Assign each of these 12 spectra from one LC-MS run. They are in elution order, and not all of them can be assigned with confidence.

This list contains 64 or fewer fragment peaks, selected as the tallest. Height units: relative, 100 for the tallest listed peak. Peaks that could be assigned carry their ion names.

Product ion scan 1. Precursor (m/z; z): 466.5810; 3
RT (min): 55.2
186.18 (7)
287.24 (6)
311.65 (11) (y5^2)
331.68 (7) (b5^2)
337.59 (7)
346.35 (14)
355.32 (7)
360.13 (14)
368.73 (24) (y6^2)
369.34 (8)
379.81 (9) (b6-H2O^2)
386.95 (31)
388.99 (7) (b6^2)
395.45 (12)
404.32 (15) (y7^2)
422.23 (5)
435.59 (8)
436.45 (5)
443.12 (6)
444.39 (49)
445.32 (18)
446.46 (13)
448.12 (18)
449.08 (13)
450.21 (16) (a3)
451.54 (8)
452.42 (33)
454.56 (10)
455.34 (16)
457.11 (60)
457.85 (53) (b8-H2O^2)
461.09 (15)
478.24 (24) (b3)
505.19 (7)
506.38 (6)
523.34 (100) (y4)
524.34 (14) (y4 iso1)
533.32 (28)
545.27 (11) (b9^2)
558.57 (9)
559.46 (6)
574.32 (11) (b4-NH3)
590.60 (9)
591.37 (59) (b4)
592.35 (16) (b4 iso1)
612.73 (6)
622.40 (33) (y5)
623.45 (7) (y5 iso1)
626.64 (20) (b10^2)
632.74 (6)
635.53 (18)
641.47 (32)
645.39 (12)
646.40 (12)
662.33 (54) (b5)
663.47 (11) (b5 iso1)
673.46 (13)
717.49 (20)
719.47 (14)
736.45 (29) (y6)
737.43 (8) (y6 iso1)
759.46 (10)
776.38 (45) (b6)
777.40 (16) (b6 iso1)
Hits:
- (carb)-RYDLANVGRYK (80%)
Observed mass: 1396.721 Da

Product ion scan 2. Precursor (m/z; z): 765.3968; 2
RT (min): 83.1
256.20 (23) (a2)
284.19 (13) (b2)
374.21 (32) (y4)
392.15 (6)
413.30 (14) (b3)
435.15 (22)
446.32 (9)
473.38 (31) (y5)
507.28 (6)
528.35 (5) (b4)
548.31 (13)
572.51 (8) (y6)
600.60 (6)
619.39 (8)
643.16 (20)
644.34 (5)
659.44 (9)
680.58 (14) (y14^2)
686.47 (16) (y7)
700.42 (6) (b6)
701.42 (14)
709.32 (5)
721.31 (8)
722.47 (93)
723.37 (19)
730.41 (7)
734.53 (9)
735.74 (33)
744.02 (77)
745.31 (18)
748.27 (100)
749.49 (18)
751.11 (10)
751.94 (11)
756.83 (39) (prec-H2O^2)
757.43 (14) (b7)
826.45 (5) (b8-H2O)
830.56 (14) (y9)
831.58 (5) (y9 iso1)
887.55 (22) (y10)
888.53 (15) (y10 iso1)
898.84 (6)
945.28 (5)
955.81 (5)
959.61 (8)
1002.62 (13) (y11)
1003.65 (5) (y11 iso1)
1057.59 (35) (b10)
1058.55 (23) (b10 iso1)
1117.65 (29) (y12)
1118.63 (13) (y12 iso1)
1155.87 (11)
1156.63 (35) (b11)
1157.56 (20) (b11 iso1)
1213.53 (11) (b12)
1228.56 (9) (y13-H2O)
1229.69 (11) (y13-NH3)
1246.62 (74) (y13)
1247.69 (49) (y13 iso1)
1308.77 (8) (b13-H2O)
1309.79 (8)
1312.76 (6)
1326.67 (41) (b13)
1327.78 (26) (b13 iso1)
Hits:
- (cam)-IIEDDGGSNVVGLGK (75%)
Observed mass: 1528.779 Da

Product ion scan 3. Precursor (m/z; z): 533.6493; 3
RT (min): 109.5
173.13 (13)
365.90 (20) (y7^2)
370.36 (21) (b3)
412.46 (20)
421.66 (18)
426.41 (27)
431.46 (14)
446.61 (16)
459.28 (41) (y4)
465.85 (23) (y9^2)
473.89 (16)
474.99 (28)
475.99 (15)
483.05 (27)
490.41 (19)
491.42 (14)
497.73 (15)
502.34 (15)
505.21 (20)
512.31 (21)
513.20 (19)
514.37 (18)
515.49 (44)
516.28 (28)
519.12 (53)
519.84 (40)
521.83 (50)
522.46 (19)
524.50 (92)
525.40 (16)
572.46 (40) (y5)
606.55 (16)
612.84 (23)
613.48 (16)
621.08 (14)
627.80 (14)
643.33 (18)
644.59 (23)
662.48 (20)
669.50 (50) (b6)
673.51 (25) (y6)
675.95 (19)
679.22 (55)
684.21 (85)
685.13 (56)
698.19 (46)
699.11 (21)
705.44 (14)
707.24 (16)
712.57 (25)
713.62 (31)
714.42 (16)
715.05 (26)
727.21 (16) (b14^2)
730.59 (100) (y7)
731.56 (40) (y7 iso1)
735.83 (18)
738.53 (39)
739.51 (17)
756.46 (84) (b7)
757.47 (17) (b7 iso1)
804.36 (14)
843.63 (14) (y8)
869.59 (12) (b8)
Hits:
- (carb)-RAVIGESIGTIVRGK (75%)
Observed mass: 1597.926 Da

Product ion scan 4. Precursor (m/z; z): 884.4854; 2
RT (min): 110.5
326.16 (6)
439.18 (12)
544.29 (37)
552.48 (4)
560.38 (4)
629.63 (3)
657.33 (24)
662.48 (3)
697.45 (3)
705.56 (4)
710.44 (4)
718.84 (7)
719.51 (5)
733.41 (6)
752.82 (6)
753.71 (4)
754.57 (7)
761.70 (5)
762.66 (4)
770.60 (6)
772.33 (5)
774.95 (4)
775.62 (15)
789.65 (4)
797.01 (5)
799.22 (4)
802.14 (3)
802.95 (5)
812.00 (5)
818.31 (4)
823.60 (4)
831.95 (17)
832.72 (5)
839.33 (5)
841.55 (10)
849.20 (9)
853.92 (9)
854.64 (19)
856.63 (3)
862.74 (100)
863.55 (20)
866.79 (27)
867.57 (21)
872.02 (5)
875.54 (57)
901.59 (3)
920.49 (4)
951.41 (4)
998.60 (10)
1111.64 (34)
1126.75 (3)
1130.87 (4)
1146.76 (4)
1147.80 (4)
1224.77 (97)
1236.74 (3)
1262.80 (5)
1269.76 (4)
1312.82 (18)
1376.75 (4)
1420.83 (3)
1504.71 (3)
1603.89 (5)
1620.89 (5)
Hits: unidentified
Observed mass: 1766.956 Da

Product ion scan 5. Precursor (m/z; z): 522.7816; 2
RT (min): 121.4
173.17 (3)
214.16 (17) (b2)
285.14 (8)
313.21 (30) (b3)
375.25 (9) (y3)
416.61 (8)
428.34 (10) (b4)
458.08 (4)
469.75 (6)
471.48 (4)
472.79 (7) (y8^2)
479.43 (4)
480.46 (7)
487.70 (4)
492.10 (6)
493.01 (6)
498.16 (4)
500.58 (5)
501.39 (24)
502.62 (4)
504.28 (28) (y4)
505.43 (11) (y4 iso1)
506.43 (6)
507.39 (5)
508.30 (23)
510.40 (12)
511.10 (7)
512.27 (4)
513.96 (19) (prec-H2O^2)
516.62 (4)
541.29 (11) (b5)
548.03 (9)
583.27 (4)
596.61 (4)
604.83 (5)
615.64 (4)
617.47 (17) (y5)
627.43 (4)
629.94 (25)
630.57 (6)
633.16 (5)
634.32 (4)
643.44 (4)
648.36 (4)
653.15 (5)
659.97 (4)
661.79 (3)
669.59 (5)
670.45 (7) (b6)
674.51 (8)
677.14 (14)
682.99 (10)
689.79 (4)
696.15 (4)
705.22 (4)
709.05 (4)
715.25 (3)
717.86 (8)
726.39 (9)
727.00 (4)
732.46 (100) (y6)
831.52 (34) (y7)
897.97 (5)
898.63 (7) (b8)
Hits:
- (carb)-GLVDLEDLK (85%)
Formula: C45H77N11O17
Explained intensity: 48%
Observed mass: 1043.549 Da

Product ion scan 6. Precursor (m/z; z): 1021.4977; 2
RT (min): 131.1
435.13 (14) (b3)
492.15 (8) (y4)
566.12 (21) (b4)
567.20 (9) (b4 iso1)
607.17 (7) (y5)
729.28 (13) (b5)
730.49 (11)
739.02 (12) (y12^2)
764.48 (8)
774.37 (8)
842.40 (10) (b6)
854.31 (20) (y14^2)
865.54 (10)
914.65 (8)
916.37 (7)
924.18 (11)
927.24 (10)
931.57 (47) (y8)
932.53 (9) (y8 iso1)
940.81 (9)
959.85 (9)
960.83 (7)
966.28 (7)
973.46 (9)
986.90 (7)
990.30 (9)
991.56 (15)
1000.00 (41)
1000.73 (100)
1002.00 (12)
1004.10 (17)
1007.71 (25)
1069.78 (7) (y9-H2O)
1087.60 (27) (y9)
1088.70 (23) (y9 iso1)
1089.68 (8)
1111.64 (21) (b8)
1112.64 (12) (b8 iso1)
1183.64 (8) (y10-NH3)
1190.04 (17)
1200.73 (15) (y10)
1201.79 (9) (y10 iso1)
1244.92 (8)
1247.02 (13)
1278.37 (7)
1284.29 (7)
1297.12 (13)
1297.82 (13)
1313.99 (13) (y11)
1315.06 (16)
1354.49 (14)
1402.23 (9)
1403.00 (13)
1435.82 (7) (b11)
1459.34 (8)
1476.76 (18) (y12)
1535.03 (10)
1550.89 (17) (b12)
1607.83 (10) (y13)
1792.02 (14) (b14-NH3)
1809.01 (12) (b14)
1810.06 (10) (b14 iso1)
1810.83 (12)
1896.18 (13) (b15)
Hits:
- (carb)-YEVMYIIRPNIDEESK (90%)
Formula: C90H140N22O30S
Explained intensity: 44%
Observed mass: 2040.981 Da

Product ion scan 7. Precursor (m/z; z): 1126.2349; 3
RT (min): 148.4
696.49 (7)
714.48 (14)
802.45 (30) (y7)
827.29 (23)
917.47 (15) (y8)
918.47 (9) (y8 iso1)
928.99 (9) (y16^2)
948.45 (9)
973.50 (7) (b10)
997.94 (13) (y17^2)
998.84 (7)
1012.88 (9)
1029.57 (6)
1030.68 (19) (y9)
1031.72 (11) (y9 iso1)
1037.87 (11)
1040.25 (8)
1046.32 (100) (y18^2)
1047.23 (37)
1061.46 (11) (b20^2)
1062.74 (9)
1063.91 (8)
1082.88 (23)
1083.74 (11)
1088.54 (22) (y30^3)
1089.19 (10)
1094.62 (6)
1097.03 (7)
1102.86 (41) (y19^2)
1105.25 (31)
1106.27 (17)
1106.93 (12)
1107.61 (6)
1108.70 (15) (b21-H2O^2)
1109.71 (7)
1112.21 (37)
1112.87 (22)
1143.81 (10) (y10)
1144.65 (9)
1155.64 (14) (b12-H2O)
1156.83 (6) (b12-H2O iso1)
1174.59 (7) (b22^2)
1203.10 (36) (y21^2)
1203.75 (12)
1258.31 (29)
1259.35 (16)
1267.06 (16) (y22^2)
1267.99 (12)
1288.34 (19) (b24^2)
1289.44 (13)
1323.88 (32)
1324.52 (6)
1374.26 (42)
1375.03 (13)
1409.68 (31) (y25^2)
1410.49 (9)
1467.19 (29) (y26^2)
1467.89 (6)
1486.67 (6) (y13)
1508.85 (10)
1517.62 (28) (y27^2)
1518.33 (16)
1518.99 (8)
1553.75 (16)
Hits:
- (carb)-AGTATDATIQSLLPHLEKDDILIDGGNTYYK (60%)
Observed mass: 3375.683 Da

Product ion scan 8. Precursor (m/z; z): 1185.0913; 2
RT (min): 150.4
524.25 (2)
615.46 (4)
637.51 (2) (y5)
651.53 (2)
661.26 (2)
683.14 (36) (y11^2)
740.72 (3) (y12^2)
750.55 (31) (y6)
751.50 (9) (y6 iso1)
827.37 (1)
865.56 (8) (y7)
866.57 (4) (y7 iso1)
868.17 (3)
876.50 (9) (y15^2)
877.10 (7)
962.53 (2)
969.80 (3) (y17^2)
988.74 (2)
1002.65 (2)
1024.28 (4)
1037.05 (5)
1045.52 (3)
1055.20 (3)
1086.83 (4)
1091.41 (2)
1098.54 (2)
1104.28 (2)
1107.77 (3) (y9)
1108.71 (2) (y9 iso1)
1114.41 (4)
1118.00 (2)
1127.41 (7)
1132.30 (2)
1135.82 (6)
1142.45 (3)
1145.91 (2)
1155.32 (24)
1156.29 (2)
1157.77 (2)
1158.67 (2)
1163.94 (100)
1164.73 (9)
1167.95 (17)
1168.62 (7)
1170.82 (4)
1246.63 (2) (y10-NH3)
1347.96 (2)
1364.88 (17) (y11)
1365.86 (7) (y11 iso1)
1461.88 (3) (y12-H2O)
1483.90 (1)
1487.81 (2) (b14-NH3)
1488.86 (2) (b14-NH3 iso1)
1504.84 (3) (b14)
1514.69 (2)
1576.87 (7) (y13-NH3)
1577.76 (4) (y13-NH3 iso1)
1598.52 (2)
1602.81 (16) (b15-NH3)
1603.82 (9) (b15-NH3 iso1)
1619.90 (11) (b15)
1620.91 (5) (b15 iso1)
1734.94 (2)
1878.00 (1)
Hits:
- (carb)-FAAVGEGTNDTRLEDIISRYV (75%)
Observed mass: 2368.168 Da

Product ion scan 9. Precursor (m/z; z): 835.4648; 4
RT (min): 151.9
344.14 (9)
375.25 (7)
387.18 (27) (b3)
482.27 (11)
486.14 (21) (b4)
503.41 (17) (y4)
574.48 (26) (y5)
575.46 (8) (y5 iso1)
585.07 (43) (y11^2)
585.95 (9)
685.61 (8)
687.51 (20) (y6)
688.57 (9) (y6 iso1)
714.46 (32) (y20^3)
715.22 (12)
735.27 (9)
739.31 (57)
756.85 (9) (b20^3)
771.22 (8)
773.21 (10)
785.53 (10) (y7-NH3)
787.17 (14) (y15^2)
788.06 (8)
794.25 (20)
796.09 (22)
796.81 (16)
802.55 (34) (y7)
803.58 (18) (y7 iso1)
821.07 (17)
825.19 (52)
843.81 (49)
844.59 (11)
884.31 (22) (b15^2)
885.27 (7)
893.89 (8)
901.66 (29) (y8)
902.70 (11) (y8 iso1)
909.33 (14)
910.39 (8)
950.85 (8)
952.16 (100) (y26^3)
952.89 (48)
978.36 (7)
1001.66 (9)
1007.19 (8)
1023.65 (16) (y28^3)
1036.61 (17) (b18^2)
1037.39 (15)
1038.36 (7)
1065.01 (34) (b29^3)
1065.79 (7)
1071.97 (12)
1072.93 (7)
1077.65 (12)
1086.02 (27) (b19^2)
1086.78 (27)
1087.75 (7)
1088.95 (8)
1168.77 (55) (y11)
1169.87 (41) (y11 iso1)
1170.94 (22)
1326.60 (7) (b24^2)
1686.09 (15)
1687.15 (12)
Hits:
- (carb)-DIDVPFKPSRVILQDFTGVPAVVDLASLRK (75%)
Observed mass: 3337.830 Da

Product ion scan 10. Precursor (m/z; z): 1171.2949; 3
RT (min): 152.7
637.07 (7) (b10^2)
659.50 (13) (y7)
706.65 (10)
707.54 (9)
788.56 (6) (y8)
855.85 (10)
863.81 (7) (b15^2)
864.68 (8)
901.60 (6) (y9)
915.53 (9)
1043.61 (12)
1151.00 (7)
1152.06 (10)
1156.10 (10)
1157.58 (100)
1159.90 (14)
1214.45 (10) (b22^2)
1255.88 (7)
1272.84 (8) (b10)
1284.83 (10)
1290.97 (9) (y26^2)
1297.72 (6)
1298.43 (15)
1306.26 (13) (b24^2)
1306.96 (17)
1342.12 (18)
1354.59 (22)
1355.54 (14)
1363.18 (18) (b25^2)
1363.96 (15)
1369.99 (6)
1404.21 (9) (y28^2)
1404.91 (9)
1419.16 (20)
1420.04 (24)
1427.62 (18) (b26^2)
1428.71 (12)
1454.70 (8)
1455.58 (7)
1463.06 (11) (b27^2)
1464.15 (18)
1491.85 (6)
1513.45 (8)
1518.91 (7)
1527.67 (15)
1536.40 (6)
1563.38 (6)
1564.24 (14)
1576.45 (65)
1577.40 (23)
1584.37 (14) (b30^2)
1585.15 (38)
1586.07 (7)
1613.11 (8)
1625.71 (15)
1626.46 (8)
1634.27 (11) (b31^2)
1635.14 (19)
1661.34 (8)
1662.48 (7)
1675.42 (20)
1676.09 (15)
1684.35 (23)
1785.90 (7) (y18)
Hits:
- (carb)-IRETYPELNIIAGNVATAEATRALIEAGADVVK (25%)
Observed mass: 3510.863 Da

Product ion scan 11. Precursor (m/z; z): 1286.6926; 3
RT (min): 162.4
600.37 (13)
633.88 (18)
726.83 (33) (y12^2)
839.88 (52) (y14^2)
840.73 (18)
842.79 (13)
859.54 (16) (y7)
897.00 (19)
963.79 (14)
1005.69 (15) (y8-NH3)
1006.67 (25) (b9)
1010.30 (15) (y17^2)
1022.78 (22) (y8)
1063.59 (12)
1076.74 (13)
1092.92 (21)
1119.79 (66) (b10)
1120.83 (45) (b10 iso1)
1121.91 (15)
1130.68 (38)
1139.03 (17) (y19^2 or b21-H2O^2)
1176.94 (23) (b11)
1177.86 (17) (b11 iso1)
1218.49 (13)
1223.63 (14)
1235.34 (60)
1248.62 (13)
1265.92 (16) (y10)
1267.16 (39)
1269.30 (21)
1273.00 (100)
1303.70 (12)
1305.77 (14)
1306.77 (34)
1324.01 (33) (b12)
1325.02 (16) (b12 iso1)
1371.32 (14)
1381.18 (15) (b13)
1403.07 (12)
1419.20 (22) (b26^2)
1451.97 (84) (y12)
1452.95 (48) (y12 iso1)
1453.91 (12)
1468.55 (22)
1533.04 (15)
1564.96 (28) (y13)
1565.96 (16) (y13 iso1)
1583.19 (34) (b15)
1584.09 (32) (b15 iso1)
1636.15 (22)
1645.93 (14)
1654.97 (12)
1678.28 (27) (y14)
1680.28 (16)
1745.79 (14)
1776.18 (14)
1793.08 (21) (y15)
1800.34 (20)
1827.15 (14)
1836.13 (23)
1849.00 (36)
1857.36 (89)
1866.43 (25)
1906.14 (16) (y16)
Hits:
- (carb)-LPVTVLLRALGFGSDQEILDLIGENEYLRNTLDK (30%)
Observed mass: 3857.056 Da

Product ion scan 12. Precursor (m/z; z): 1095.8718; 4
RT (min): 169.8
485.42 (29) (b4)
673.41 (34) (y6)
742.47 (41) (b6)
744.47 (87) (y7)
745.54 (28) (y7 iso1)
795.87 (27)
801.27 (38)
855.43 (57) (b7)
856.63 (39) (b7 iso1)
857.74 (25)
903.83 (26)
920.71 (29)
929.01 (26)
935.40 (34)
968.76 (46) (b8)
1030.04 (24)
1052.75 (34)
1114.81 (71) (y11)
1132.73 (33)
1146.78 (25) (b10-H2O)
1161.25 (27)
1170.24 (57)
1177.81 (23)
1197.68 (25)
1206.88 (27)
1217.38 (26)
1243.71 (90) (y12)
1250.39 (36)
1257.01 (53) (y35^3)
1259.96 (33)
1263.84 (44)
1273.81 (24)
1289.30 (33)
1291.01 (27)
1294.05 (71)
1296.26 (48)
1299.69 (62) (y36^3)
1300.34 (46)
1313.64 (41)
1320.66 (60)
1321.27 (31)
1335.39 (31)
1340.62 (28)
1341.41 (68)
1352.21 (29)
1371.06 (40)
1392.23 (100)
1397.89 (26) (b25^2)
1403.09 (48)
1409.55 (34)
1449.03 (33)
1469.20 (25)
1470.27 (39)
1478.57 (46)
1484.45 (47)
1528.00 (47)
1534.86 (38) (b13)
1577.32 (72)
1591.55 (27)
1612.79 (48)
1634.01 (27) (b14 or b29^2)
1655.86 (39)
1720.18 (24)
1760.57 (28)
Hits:
- (carb)-ITNIQEILPVLEQVVQQGKPLLLIAEDVEGEALATLVVNK (40%)
Observed mass: 4379.458 Da

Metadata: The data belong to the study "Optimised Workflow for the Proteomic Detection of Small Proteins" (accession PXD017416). Biological source: Bacillus subtilis subsp. subtilis str. 168. It compares small protein enrichment on small-pore solid phase material, alternative proteases to trypsin (Lys-C, Arg-C, chymotrypsin) and a proteogenomic search database, and applies the protocol to cells grown under 14 conditions. Digestion: trypsin. Frag. method: CID. MS2 resolution: low (0.5 m/z tolerance).